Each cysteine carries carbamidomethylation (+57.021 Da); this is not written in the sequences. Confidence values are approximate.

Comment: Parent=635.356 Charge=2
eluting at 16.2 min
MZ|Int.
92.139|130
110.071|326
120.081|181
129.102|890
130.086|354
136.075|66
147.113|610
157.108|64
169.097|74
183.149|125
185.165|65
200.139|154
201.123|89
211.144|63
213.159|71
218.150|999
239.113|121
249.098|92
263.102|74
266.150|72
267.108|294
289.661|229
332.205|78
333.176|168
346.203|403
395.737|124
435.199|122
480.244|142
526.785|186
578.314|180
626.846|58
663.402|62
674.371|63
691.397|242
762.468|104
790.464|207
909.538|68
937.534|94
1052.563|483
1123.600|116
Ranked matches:
1. RNHAVIVFDAK - 99%
Modified residues: none; Intensity explained: 84%; Bonds covered: 6 of 10; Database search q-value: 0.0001; Organism: Roseburia intestinalis; Measured neutral mass: 1268.697 Da
Assignments:
110.071	immonium H
120.081	immonium F
129.102	y1-H2O+
130.086	y1-NH3+
147.113	y1+
185.165	int(VI-CO)
200.139	y2-H2O+
201.123	y2-NH3+
213.159	int(VI)
218.150	y2+
263.102	int(FD)
289.661	b5++
333.176	y3+
346.203	b6++
395.737	b7++
480.244	y4+
526.785	b9++
578.314	b5+
626.846	prec-NH3++
663.402	a6+
674.371	b6-NH3+
691.397	b6+
762.468	a7+
790.464	b7+
909.538	a8+
937.534	b8+
1052.563	b9+
1123.600	b10+

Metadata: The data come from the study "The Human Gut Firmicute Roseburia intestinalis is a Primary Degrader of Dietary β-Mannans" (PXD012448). Organism(s): Roseburia intestinalis L1-82. The sample: strain: L1-82; genome: PRJNA30005; medium: YCFA with 0.5% glucose; time: mid-exponential phase. Proteolytic enzyme: trypsin. Spectra were recorded on Q Exactive using HCD fragmentation.